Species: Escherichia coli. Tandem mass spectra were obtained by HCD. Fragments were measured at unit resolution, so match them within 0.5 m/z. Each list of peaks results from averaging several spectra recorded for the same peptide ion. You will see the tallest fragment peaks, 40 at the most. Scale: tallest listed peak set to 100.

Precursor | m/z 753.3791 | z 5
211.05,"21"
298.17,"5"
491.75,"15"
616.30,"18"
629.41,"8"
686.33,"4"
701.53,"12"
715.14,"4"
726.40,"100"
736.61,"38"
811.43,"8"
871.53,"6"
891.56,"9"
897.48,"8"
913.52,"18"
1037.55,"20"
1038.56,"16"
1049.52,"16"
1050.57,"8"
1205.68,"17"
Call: GIPLSEEEETFDWSHGHLQVPLVIHWPGTPAQR - 0.60 or something unlisted - 0.40
Interpreted peaks: 629.41 = y6, 715.14 = y19+++, 726.40 = y7 or b7, 736.61 = y13++, 897.48 = y16-H2O++, 1049.52 = y9, 1050.57 = y9 isotope